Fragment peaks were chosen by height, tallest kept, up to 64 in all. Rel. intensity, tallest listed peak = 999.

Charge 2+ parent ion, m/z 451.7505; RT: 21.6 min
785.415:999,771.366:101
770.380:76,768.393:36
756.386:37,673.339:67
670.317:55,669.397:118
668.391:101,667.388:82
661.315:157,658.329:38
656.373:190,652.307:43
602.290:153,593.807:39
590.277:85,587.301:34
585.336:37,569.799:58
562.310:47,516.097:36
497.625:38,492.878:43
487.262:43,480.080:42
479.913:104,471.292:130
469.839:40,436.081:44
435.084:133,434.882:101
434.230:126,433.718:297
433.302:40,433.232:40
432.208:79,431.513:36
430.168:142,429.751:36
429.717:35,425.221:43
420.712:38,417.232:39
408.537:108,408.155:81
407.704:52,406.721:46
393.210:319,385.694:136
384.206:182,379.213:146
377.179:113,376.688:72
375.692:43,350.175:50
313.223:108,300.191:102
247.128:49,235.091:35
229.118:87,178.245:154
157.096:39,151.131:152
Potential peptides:
  KIAGTNAEV	0.99
Modified residues: none; Calculated monoisotopic mass: 901.4869 Da; Precursor mass error: -0.5 ppm; Share of listed intensity explained: 39%; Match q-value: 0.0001; Observed mass: 901.486 Da; Stretches of unproven order: K1-I2, G4-T5
Labelled peaks:
m/z 229.118: y(2)-H2O
m/z 247.128: y(2)
m/z 313.223: b(3)
m/z 384.206: b(8)-H2O 2+
m/z 393.210: b(8) 2+
m/z 432.208: y(4)
m/z 471.292: b(5)
m/z 585.336: b(6)
m/z 590.277: y(6)
m/z 656.373: b(7)
m/z 661.315: y(7)
m/z 756.386: y(8)-H2O
m/z 768.393: b(8)-NH3
m/z 785.415: b(8)

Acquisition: This sample is of Homo sapiens origin. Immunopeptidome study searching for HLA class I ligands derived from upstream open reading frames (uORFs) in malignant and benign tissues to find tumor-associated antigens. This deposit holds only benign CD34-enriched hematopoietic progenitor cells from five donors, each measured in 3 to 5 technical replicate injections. Sample details: material: CD34-enriched hematopoietic progenitor cells from mobilized blood; clinical group: benign (no hematological malignancy); extract: HLA class I peptides (W6/32 immunoaffinity); method: nano-LC-MS/MS, Orbitrap Fusion Lumos, CID, positive. The peptides went into the measurement without being digested by a protease. Fragmentation was carried out by CID.